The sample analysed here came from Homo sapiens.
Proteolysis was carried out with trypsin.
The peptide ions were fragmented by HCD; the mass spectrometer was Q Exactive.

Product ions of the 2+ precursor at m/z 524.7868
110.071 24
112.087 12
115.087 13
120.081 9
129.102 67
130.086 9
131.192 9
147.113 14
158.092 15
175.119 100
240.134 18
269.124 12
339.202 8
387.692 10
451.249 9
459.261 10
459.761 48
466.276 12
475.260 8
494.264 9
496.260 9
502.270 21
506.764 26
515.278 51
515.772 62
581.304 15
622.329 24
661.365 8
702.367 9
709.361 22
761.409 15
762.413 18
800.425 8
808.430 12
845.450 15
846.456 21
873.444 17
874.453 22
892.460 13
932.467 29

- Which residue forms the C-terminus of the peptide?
  Arginine, written R.

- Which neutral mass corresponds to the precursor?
  1047.559 Da; that is (m/z − 1.00728) times 2.

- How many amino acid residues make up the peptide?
  9 amino acid residues.

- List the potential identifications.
  VGNRFQTAR
Match confidence: 99%

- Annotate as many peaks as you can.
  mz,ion
175.119,y1
129.102,a2
932.467,y8-NH3
622.329,y5
874.453,b8
846.456,a8
761.409,y6-NH3
158.092,y1-NH3
112.087,immonium R-NH3
702.367,b6
120.081,immonium F
475.260,y4

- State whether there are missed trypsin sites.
  n = 1; after R4.

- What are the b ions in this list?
  b6 and b8.

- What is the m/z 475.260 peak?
  m/z: 475.260 | Ion: y4 | Description: the last 4 residues (QTAR), charge 1+